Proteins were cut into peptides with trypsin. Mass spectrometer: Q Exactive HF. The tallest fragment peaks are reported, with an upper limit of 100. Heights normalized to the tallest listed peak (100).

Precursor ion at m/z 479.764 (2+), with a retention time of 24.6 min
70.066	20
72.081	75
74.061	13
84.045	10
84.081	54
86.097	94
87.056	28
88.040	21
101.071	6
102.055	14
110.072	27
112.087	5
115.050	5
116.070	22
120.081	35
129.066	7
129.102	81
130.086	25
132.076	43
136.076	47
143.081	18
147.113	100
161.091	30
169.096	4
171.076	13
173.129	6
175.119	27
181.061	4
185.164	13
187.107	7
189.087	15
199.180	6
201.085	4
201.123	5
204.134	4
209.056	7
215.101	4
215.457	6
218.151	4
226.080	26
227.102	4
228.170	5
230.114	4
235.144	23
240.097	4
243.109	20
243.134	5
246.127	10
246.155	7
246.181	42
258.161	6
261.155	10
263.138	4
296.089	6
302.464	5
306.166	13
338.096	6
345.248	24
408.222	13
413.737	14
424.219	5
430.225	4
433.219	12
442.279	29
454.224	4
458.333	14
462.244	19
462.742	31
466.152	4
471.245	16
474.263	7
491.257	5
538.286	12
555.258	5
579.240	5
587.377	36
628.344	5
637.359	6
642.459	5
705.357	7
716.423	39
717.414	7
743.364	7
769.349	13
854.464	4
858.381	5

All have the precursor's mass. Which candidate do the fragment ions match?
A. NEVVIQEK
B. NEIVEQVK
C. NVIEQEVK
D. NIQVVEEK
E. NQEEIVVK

Select E (NQEEIVVK).

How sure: 0.99
Ion assignments: y1 147.113 | y2 246.181 | y3 345.248 | y4 458.333 | y5 587.377 | y6 716.423 | b2 243.109 | y1-H2O 129.102 | y1-NH3 130.086 | y2-H2O 228.170 | y7-H2O(2+) 413.737 | b2-NH3 226.080 | a1 87.056 | precursor-NH3(2+) 471.245 | immonium V 72.081 | immonium E-H2O 84.045 | immonium K-NH3 84.081 | immonium L/I 86.097 | immonium Q 101.071 | immonium E 102.055